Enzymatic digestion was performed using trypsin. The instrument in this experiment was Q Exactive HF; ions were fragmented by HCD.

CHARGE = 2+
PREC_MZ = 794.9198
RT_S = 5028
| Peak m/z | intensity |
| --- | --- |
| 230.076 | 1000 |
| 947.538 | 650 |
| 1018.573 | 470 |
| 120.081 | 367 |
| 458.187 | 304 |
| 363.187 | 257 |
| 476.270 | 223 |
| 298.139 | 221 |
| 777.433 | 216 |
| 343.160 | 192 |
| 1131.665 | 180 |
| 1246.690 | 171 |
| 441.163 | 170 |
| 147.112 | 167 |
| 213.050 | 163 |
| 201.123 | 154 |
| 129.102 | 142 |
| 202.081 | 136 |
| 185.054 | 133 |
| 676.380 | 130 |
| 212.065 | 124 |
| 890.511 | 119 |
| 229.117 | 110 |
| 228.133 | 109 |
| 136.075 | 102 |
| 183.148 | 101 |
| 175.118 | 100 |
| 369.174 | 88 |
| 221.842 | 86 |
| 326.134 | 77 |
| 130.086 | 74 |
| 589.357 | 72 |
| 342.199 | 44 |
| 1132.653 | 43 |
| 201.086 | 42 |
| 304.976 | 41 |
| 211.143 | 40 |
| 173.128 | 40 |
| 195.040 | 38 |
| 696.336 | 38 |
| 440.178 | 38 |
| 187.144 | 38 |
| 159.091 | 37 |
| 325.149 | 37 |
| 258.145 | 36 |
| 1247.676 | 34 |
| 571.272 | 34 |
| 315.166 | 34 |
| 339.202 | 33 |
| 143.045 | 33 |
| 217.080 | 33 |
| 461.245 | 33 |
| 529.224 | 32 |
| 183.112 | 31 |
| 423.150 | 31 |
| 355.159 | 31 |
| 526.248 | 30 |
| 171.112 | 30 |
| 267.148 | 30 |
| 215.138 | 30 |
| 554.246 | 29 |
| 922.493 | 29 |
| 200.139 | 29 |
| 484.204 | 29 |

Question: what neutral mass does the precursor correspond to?
First m/z − 1.00728, then × 2: 1587.825 Da.

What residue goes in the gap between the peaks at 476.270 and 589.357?
The residue matching the gap of 113.087 is leucine or isoleucine (L/I), residue mass 113.084.

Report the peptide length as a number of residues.
A total of 15 residues.

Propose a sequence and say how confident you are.
DNLDLAGLTSLLSEK
Assignment confidence: 0.99

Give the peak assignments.
129.102 [y1-H2O+], 130.086 [y1-NH3+], 147.112 [y1+], 171.112 [internal GL], 173.128 [internal SL-CO], 183.112 [internal SL-H2O], 187.144 [internal LT-CO], 200.139 [internal NL-CO], 201.123 [internal SL], 202.081 [a2+], 212.065 [b2-H2O+], 213.050 [b2-NH3+], 215.138 [internal LT], 217.080 [internal SE], 228.133 [internal NL], 229.117 [internal LD], 230.076 [b2+], 258.145 [y2-H2O+], 315.166 [a3+], 325.149 [b3-H2O+], 326.134 [b3-NH3+], 342.199 [internal LDL], 343.160 [b3+], 363.187 [y3+], 440.178 [b4-H2O+], 441.163 [b4-NH3+], 458.187 [b4+], 476.270 [y4+], 554.246 [b5-NH3+], 571.272 [b5+], 589.357 [y5+], 676.380 [y6+], 777.433 [y7+], 890.511 [y8+], 947.538 [y9+], 1018.573 [y10+], 1131.665 [y11+], 1246.690 [y12+]